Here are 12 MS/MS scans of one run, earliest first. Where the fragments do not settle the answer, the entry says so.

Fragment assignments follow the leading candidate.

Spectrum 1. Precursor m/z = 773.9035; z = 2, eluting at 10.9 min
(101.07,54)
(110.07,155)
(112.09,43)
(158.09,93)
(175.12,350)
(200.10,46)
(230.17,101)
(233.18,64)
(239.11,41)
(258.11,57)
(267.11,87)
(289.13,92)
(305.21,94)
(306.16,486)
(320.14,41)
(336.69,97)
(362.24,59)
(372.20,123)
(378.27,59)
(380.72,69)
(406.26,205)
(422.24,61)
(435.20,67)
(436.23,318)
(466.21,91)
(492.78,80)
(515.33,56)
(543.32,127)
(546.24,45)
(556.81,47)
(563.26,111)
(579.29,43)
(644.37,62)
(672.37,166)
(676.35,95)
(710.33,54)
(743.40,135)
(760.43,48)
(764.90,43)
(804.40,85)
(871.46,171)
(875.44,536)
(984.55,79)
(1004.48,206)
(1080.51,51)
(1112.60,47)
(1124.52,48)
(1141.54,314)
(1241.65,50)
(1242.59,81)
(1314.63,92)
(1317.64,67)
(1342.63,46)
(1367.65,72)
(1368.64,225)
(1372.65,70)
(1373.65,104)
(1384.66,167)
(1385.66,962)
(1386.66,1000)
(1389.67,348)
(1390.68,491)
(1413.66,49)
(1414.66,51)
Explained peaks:
| m/z | ion |
|---|---|
| 175.12 | y1+ |
| 306.16 | y2+ |
| 435.20 | y3+ |
| 563.26 | y4+ |
| 676.35 | y5+ |
| 804.40 | y6+ |
| 875.44 | y7+ |
| 1004.48 | y8+ |
| 1141.54 | y9+ |
| 406.26 | b1+ |
| 543.32 | b2+ |
| 672.37 | b3+ |
| 743.40 | b4+ |
| 871.46 | b5+ |
| 436.23 | b5++ |
| 984.55 | b6+ |
| 492.78 | b6++ |
| 1112.60 | b7+ |
| 556.81 | b7++ |
| 1241.65 | b8+ |
| 158.09 | y1-NH3+ |
| 289.13 | y2-NH3+ |
| 546.24 | y4-NH3+ |
| 1124.52 | y9-NH3+ |
| 378.27 | a1+ |
| 515.33 | a2+ |
| 644.37 | a3+ |
| 764.90 | precursor-H2O++ |
| 200.10 | int(AQ) |
| 239.11 | int(HE-CO) |
| 258.11 | int(QE) |
| 267.11 | int(HE) |
| 466.21 | int(HEAQ) |
| 101.07 | immonium Q |
| 110.07 | immonium H |
| 112.09 | immonium R-NH3 |
| 305.21 | whole tag |
Proposed sequence: [TMTpro]-THEAQIQEMR - 0.99
Precursor error: +2.0 ppm | Matched intensity: 51%

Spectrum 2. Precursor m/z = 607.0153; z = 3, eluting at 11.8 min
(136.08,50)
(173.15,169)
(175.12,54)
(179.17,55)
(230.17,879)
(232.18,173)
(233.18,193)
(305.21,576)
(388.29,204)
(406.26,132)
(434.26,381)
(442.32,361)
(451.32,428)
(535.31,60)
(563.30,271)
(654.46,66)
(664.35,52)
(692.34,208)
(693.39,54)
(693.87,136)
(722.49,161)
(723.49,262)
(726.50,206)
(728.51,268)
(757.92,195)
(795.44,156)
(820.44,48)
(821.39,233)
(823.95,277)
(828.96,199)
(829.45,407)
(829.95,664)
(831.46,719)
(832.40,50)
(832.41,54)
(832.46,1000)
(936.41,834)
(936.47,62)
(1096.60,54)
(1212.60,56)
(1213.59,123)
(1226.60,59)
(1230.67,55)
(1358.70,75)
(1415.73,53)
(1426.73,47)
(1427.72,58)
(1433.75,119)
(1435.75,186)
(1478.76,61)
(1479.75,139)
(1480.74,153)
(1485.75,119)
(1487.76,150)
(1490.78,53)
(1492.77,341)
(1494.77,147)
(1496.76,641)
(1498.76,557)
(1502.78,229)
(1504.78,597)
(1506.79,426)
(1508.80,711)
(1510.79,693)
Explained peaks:
| m/z | ion |
|---|---|
| 451.32 | y1+ |
| 442.32 | y2++ |
| 693.39 | y6++ |
| 434.26 | b1+ |
| 563.30 | b2+ |
| 692.34 | b3+ |
| 821.39 | b4+ |
| 936.41 | b5+ |
| 406.26 | a1+ |
| 535.31 | a2+ |
| 664.35 | a3+ |
| 305.21 | whole tag |
Proposed sequence: [TMTpro]-EEEEDK[TMTpro]K[TMTpro] - 0.99
Precursor error: +2.7 ppm | Matched intensity: 22%

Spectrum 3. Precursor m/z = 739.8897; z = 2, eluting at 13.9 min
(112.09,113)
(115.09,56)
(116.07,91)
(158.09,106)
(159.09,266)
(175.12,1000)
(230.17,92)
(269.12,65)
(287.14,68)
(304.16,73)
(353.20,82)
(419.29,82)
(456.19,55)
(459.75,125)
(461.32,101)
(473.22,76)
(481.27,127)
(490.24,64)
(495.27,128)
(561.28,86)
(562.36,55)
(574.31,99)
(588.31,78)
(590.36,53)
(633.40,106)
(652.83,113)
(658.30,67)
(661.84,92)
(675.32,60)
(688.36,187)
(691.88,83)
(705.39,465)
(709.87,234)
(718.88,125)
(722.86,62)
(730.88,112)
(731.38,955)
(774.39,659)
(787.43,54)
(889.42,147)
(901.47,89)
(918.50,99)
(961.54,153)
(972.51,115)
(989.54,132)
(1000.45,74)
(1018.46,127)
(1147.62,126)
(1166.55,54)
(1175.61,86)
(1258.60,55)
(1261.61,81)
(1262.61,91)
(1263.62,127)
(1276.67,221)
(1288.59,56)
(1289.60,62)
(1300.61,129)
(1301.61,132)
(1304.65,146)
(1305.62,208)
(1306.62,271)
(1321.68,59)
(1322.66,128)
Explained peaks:
| m/z | ion |
|---|---|
| 175.12 | y1+ |
| 304.16 | y2+ |
| 490.24 | y3+ |
| 561.28 | y4+ |
| 675.32 | y5+ |
| 774.39 | y6+ |
| 889.42 | y7+ |
| 1018.46 | y8+ |
| 461.32 | b1+ |
| 590.36 | b2+ |
| 705.39 | b3+ |
| 918.50 | b5+ |
| 459.75 | b5++ |
| 989.54 | b6+ |
| 495.27 | b6++ |
| 1175.61 | b7+ |
| 588.31 | b7++ |
| 1304.65 | b8+ |
| 652.83 | b8++ |
| 158.09 | y1-NH3+ |
| 287.14 | y2-NH3+ |
| 473.22 | y3-NH3+ |
| 658.30 | y5-NH3+ |
| 1000.45 | y8-H2O+ |
| 688.36 | b3-NH3+ |
| 787.43 | b4-NH3+ |
| 901.47 | b5-NH3+ |
| 972.51 | b6-NH3+ |
| 562.36 | a2+ |
| 961.54 | a6+ |
| 1147.62 | a7+ |
| 1276.67 | a8+ |
| 730.88 | precursor-H2O++ |
| 731.38 | precursor-NH3++ |
| 112.09 | immonium R-NH3 |
| 159.09 | immonium W |
Proposed sequence: [TMTpro]-REDVNAWER - 0.99
Precursor error: +3.4 ppm | Matched intensity: 69%

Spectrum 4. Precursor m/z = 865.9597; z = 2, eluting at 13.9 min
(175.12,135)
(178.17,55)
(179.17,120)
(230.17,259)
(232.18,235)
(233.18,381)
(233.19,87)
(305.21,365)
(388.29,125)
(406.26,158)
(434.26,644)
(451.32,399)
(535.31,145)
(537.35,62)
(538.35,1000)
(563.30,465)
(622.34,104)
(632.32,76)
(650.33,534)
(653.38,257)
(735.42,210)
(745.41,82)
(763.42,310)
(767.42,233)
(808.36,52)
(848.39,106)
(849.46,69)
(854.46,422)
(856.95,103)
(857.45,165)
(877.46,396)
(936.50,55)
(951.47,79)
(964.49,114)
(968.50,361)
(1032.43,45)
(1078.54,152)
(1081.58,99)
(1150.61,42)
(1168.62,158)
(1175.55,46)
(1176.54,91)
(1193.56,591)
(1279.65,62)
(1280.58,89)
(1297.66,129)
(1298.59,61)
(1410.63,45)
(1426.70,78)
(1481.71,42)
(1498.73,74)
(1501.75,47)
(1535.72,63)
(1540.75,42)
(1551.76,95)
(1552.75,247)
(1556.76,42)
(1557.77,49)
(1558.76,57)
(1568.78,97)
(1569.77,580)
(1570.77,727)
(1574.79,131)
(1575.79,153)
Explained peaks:
| m/z | ion |
|---|---|
| 451.32 | y1+ |
| 538.35 | y2+ |
| 653.38 | y3+ |
| 767.42 | y4+ |
| 854.46 | y5+ |
| 968.50 | y6+ |
| 1081.58 | y7+ |
| 1168.62 | y8+ |
| 1297.66 | y9+ |
| 434.26 | b1+ |
| 563.30 | b2+ |
| 650.33 | b3+ |
| 763.42 | b4+ |
| 877.46 | b5+ |
| 964.49 | b6+ |
| 1078.54 | b7+ |
| 1193.56 | b8+ |
| 1280.58 | b9+ |
| 951.47 | y6-NH3+ |
| 1150.61 | y8-H2O+ |
| 1279.65 | y9-H2O+ |
| 632.32 | b3-H2O+ |
| 745.41 | b4-H2O+ |
| 1175.55 | b8-H2O+ |
| 1176.54 | b8-NH3+ |
| 406.26 | a1+ |
| 535.31 | a2+ |
| 622.34 | a3+ |
| 735.42 | a4+ |
| 849.46 | a5+ |
| 936.50 | a6+ |
| 856.95 | precursor-H2O++ |
| 857.45 | precursor-NH3++ |
| 305.21 | whole tag |
Proposed sequence: [TMTpro]-EESLNSNDSK[TMTpro] - 0.99
Precursor error: +4.0 ppm | Matched intensity: 66%

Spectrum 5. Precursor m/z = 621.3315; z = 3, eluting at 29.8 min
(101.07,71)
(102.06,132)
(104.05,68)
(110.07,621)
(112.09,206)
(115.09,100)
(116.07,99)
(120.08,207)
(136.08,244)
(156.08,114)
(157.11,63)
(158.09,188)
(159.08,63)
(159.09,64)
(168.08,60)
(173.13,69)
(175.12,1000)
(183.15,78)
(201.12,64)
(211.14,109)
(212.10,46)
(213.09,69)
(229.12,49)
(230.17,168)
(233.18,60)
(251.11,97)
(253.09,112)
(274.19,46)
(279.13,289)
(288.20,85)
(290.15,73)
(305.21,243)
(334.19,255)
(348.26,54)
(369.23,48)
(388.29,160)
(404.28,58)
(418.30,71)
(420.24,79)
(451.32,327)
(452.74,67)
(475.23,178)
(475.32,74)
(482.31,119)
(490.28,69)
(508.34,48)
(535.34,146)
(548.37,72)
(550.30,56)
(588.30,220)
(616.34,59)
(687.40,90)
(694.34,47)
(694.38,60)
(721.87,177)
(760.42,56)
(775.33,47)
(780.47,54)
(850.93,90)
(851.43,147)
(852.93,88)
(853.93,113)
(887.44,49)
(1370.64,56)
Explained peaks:
| m/z | ion |
|---|---|
| 175.12 | y1+ |
| 490.28 | y4+ |
| 452.74 | y7++ |
| 588.30 | y10++ |
| 694.34 | y12++ |
| 404.28 | b1+ |
| 475.32 | b2+ |
| 687.40 | b4+ |
| 157.11 | y1-H2O+ |
| 158.09 | y1-NH3+ |
| 887.44 | y7-NH3+ |
| 1370.64 | y12-NH3+ |
| 102.06 | immonium E |
| 104.05 | immonium M |
| 112.09 | immonium R-NH3 |
| 305.21 | whole tag |
Proposed sequence: [TMTpro]-VAPDAAEERELMAR - 0.90
Precursor error: +2.1 ppm | Matched intensity: 32%

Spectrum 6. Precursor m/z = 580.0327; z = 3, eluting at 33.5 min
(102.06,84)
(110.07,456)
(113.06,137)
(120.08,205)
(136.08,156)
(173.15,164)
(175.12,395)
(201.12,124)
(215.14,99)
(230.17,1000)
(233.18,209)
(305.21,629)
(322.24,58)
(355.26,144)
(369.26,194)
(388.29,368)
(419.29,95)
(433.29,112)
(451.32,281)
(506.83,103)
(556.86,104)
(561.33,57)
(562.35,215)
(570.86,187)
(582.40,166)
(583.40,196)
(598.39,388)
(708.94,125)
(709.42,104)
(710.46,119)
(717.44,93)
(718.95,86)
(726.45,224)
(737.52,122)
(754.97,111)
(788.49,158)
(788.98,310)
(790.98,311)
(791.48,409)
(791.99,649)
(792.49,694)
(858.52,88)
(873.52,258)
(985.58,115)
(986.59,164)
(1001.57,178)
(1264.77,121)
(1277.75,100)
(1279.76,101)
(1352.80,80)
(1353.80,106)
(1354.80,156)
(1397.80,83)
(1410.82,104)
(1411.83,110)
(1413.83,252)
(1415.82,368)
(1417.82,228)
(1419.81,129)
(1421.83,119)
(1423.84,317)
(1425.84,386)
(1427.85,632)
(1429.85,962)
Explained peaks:
| m/z | ion |
|---|---|
| 451.32 | y1+ |
| 598.39 | y2+ |
| 726.45 | y3+ |
| 1001.57 | y6+ |
| 737.52 | b1+ |
| 369.26 | b1++ |
| 506.83 | b4++ |
| 570.86 | b5++ |
| 709.42 | y3-NH3+ |
| 120.08 | immonium F |
| 305.21 | whole tag |
Proposed sequence: [TMTpro]-K[TMTpro]FGAQFK[TMTpro] - 0.90
Precursor error: +0.2 ppm | Matched intensity: 17%

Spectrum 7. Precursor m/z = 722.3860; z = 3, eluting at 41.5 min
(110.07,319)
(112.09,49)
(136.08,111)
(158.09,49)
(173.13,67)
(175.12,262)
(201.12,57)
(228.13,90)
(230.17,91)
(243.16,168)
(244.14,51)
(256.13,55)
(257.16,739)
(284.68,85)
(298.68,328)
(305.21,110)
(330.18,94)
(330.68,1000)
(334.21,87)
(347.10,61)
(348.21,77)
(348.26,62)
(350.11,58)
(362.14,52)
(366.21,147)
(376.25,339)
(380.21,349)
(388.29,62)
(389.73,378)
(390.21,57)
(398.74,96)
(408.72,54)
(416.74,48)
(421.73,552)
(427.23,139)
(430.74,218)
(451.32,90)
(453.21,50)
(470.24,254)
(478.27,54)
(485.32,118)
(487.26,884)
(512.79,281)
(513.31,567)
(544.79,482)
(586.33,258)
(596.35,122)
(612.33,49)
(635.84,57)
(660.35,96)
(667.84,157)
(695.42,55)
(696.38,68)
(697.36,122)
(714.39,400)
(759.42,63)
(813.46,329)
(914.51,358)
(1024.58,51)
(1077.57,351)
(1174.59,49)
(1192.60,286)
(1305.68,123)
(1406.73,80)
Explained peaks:
| m/z | ion |
|---|---|
| 175.12 | y1+ |
| 390.21 | y4+ |
| 487.26 | y5+ |
| 244.14 | y5++ |
| 586.33 | y6+ |
| 714.39 | y7+ |
| 813.46 | y8+ |
| 914.51 | y9+ |
| 1077.57 | y10+ |
| 1192.60 | y11+ |
| 1305.68 | y12+ |
| 1406.73 | y13+ |
| 376.25 | b1+ |
| 513.31 | b2+ |
| 257.16 | b2++ |
| 660.35 | b3+ |
| 330.68 | b3++ |
| 759.42 | b4+ |
| 380.21 | b4++ |
| 430.74 | b5++ |
| 544.79 | b7++ |
| 158.09 | y1-NH3+ |
| 470.24 | y5-NH3+ |
| 696.38 | y7-H2O+ |
| 697.36 | y7-NH3+ |
| 1174.59 | y11-H2O+ |
| 596.35 | b3-CH4SO+ |
| 695.42 | b4-CH4SO+ |
| 421.73 | b5-H2O++ |
| 478.27 | b6-H2O++ |
| 1024.58 | b7-CH4SO+ |
| 667.84 | b9-H2O++ |
| 348.26 | a1+ |
| 485.32 | a2+ |
| 173.13 | int(VT-CO) |
| 201.12 | int(VT) |
| 228.13 | int(VQ) |
| 256.13 | int(PGT) |
| 110.07 | immonium H |
| 112.09 | immonium R-NH3 |
| 136.08 | immonium Y |
| 305.21 | whole tag |
Proposed sequence: [TMTpro]-AHM[Oxidation]VTLDYTVQVPGTGR - 0.99
Precursor error: +4.2 ppm | Matched intensity: 79%

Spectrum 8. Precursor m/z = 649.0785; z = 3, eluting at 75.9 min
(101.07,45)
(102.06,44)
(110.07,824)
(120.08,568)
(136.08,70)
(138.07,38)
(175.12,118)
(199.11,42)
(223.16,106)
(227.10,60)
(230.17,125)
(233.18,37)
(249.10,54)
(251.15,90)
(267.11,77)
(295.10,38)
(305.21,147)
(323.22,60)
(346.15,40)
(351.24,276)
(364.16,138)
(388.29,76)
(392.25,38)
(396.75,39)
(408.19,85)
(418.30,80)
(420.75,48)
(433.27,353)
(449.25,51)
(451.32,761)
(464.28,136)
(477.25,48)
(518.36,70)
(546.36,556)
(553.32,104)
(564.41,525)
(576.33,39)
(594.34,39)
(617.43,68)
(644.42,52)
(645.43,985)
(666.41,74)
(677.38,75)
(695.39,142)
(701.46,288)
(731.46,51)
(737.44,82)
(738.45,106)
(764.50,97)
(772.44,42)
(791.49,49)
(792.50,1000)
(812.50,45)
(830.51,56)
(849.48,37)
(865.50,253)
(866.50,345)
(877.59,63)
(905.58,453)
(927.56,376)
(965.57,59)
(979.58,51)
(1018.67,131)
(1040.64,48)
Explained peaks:
| m/z | ion |
|---|---|
| 451.32 | y1+ |
| 564.41 | y2+ |
| 701.46 | y3+ |
| 351.24 | y3++ |
| 830.51 | y4+ |
| 927.56 | y5+ |
| 464.28 | y5++ |
| 1040.64 | y6+ |
| 433.27 | b1+ |
| 546.36 | b2+ |
| 645.43 | b3+ |
| 792.50 | b4+ |
| 905.58 | b5+ |
| 1018.67 | b6+ |
| 812.50 | y4-H2O+ |
| 518.36 | a2+ |
| 617.43 | a3+ |
| 764.50 | a4+ |
| 877.59 | a5+ |
| 199.11 | int(PE-CO) |
| 223.16 | int(HL-CO) |
| 227.10 | int(PE) |
| 249.10 | int(EH-H2O) |
| 251.15 | int(HL) |
| 267.11 | int(EH) |
| 346.15 | int(PEH-H2O) |
| 364.16 | int(PEH) |
| 477.25 | int(LPEH) |
| 101.07 | immonium Q |
| 102.06 | immonium E |
| 110.07 | immonium H |
| 120.08 | immonium F |
| 305.21 | whole tag |
Proposed sequence: [TMTpro]-QLVFLLPEHLK[TMTpro] - 0.99
Precursor error: +4.1 ppm | Matched intensity: 77%
Probably mixed in: [TMTpro]-STTTIGLVQALGAHLR/3 at m/z 648.05, with y1+ 175.12, y5+ 553.32, b3+ 594.34, y6+ 666.41, b4+ 695.39, y7+ 737.44, b6+ 865.50

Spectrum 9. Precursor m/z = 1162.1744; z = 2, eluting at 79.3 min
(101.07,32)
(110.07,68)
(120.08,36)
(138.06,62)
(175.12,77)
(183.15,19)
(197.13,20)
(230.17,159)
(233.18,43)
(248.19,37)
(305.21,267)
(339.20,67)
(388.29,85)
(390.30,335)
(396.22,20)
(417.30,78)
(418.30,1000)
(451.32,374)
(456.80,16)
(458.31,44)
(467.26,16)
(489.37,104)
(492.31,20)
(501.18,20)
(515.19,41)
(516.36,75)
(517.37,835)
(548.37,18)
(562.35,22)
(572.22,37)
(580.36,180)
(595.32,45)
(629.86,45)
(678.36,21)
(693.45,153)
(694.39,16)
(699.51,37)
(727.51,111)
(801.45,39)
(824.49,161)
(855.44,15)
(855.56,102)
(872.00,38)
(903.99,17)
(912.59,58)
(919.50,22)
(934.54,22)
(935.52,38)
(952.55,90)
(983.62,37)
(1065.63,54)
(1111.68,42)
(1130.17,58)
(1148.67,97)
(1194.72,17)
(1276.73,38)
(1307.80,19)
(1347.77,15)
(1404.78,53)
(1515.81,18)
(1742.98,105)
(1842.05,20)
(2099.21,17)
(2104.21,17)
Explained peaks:
| m/z | ion |
|---|---|
| 451.32 | y1+ |
| 580.36 | y2+ |
| 693.45 | y3+ |
| 824.49 | y4+ |
| 952.55 | y5+ |
| 1065.63 | y6+ |
| 903.99 | y13++ |
| 418.30 | b1+ |
| 517.37 | b2+ |
| 727.51 | b4+ |
| 855.56 | b5+ |
| 912.59 | b6+ |
| 983.62 | b7+ |
| 1111.68 | b8+ |
| 562.35 | y2-H2O+ |
| 934.54 | y5-H2O+ |
| 935.52 | y5-NH3+ |
| 1148.67 | y7-CH4SO+ |
| 1276.73 | y8-CH4SO+ |
| 1347.77 | y9-CH4SO+ |
| 1404.78 | y10-CH4SO+ |
| 1742.98 | y13-CH4SO+ |
| 872.00 | y13-CH4SO++ |
| 1842.05 | y14-CH4SO+ |
| 1194.72 | b9-CH4SO+ |
| 1307.80 | b10-CH4SO+ |
| 390.30 | a1+ |
| 489.37 | a2+ |
| 699.51 | a4+ |
| 1130.17 | precursor-CH4SO++ |
| 197.13 | int(VP) |
| 339.20 | int(PLQ) |
| 396.22 | int(PLQG) |
| 467.26 | int(PLQGA) |
| 595.32 | int(PLQGAQ) |
| 101.07 | immonium Q |
| 305.21 | whole tag |
Proposed sequence: [TMTpro]-IVPLQGAQM[Oxidation]LQMLEK[TMTpro] - 0.99
Precursor error: +1.8 ppm | Matched intensity: 80%

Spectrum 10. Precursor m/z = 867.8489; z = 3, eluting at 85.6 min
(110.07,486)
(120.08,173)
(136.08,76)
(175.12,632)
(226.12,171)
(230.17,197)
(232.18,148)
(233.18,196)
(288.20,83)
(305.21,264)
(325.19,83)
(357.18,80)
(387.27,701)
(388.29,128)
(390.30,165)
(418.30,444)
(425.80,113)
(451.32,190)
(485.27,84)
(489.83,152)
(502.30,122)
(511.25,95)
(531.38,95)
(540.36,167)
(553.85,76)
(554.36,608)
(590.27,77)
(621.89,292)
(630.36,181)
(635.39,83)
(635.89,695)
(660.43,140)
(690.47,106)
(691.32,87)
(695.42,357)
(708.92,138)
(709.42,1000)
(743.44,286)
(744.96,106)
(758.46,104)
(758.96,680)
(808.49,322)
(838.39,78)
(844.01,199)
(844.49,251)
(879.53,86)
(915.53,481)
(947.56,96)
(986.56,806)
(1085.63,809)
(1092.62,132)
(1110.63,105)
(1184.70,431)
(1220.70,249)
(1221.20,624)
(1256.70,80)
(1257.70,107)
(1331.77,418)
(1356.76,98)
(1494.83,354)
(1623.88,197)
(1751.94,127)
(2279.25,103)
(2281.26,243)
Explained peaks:
| m/z | ion |
|---|---|
| 175.12 | y1+ |
| 288.20 | y2+ |
| 387.27 | y3+ |
| 502.30 | y4+ |
| 630.36 | y5+ |
| 743.44 | y6+ |
| 844.49 | y7+ |
| 915.53 | y8+ |
| 986.56 | y9+ |
| 1085.63 | y10+ |
| 1184.70 | y11+ |
| 1331.77 | y12+ |
| 1494.83 | y13+ |
| 1623.88 | y14+ |
| 1751.94 | y15+ |
| 1092.62 | y16++ |
| 418.30 | b1+ |
| 425.80 | b2++ |
| 489.83 | b3++ |
| 554.36 | b4++ |
| 635.89 | b5++ |
| 709.42 | b6++ |
| 758.96 | b7++ |
| 808.49 | b8++ |
| 844.01 | b9++ |
| 879.53 | b10++ |
| 485.27 | y4-NH3+ |
| 390.30 | a1+ |
| 357.18 | int(LQD) |
| 120.08 | immonium F |
| 136.08 | immonium Y |
| 305.21 | whole tag |
Proposed sequence: [TMTpro]-LK[TMTpro]QEYFVVAATLQDVIR - 0.99
Precursor error: +2.4 ppm | Matched intensity: 68%

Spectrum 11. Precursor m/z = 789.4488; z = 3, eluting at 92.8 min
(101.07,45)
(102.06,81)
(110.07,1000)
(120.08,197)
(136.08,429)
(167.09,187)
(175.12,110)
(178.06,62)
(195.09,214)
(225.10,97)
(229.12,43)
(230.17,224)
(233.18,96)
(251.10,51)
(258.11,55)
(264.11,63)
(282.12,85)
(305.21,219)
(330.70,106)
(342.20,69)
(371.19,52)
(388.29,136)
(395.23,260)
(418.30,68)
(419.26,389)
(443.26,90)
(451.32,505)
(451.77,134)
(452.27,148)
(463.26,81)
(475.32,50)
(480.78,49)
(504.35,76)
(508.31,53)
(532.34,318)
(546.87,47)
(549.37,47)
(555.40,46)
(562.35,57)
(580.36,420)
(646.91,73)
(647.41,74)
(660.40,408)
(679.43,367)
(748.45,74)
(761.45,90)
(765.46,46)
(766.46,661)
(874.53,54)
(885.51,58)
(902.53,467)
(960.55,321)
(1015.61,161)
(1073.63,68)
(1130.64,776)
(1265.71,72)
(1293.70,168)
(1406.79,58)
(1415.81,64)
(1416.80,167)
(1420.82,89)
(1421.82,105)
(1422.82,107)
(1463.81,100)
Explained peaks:
| m/z | ion |
|---|---|
| 451.32 | y1+ |
| 580.36 | y2+ |
| 679.43 | y3+ |
| 766.46 | y4+ |
| 452.27 | y5++ |
| 960.55 | y6+ |
| 480.78 | y6++ |
| 1073.63 | y7+ |
| 419.26 | b1+ |
| 532.34 | b2+ |
| 660.40 | b3+ |
| 902.53 | b5+ |
| 1015.61 | b6+ |
| 1130.64 | b7+ |
| 1293.70 | b8+ |
| 1406.79 | b9+ |
| 1463.81 | b10+ |
| 562.35 | y2-H2O+ |
| 748.45 | y4-H2O+ |
| 443.26 | y5-H2O++ |
| 885.51 | b5-NH3+ |
| 504.35 | a2+ |
| 874.53 | a5+ |
| 1265.71 | a8+ |
| 167.09 | int(GH-CO) |
| 195.09 | int(GH) |
| 225.10 | int(HS) |
| 229.12 | int(LD) |
| 258.11 | int(QE) |
| 264.11 | int(GHS-H2O) |
| 282.12 | int(GHS) |
| 342.20 | int(ILD) |
| 371.19 | int(LQE) |
| 101.07 | immonium Q |
| 102.06 | immonium E |
| 110.07 | immonium H |
| 136.08 | immonium Y |
| 305.21 | whole tag |
Proposed sequence: [TMTpro]-NLQEILDYIGHSVEK[TMTpro] - 0.50; else [TMTpro]-NLQELLDYIGHSVEK[TMTpro] - 0.50

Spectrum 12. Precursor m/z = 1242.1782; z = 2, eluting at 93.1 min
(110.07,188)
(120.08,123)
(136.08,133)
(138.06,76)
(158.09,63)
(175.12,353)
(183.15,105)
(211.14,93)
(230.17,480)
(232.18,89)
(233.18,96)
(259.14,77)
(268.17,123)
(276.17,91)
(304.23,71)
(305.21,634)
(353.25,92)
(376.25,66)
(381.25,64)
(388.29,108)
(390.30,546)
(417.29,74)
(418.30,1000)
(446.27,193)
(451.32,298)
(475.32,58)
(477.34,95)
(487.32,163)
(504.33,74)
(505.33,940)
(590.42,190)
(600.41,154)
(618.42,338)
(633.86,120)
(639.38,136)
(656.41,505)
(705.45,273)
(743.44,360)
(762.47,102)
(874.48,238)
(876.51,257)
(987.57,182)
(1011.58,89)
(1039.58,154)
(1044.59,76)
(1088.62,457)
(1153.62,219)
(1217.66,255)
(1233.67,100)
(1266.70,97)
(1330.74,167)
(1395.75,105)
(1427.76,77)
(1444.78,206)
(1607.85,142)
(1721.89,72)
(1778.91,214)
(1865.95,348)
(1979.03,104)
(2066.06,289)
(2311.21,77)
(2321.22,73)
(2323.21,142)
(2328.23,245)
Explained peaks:
| m/z | ion |
|---|---|
| 175.12 | y1+ |
| 276.17 | y2+ |
| 446.27 | y4+ |
| 656.41 | y6+ |
| 743.44 | y7+ |
| 874.48 | y8+ |
| 987.57 | y9+ |
| 1088.62 | y10+ |
| 1217.66 | y11+ |
| 1330.74 | y12+ |
| 1444.78 | y13+ |
| 1607.85 | y14+ |
| 1721.89 | y15+ |
| 1778.91 | y16+ |
| 1865.95 | y17+ |
| 1979.03 | y18+ |
| 2066.06 | y19+ |
| 418.30 | b1+ |
| 505.33 | b2+ |
| 618.42 | b3+ |
| 705.45 | b4+ |
| 762.47 | b5+ |
| 876.51 | b6+ |
| 1039.58 | b7+ |
| 1153.62 | b8+ |
| 1266.70 | b9+ |
| 1395.75 | b10+ |
| 158.09 | y1-NH3+ |
| 259.14 | y2-NH3+ |
| 639.38 | y6-NH3+ |
| 1427.76 | y13-NH3+ |
| 487.32 | b2-H2O+ |
| 600.41 | b3-H2O+ |
| 390.30 | a1+ |
| 477.34 | a2+ |
| 590.42 | a3+ |
| 1011.58 | a7+ |
| 1233.67 | precursor-NH3++ |
| 183.15 | int(PL-CO) |
| 211.14 | int(PL) |
| 268.17 | int(PLG) |
| 381.25 | int(PLGI) |
| 136.08 | immonium Y |
| 305.21 | whole tag |
Proposed sequence: [TMTpro]-LSISGNYNLETLMSPLGITR - 0.99
Precursor error: -0.3 ppm | Matched intensity: 80%

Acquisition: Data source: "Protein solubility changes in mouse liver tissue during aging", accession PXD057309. This one is from Mus musculus. Experimental condition: run type: fraction series; material: liver; fraction: 15. The proteins were cleaved with trypsin. Spectra were recorded on Orbitrap Exploris 480 using HCD fragmentation.